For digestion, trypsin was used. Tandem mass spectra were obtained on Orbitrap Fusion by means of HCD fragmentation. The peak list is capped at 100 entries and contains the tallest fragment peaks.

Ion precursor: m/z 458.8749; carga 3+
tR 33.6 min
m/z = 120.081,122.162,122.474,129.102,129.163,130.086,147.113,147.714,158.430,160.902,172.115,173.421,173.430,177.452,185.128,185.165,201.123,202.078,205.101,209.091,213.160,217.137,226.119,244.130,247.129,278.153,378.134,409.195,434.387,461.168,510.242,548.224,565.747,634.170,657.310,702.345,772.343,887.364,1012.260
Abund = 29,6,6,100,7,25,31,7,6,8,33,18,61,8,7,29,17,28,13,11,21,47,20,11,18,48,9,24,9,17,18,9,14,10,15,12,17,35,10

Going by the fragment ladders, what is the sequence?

Precursor m/z 458.8749, charge 3+, neutral mass 1373.603 Da.

y ladder (C-terminus first), start = water + proton (19.018):
y1 147.113: +128.095 = K
y2 278.153: +131.040 = M
y3 409.195: +131.042 = M
y4 510.242: +101.047 = T
y5 657.310: +147.068 = F
y6 772.343: +115.033 = D
y7 887.364: +115.021 = D
Subtracting the last y ion from MH+: 487.25 = a stretch that the mass alone does not identify

Result: [487.25]DDFTMMK, incomplete where a mass is shown.

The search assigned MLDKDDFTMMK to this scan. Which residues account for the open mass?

487.25 Da is MLDK, whose residues add up to 487.246.
Whole peptide: calculated 1373.603 Da, measured 1373.603.

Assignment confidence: high, 99%
Fragment ions:
  129.102 y1-H2O
  278.153 y2
  217.137 a2
  887.364 y7
  147.113 y1
  120.081 Imm-F
  130.086 y1-NH3
  409.195 y3
  510.242 y4
  772.343 y6
  657.310 y5
  565.747 y9 2+
  205.101 y3 2+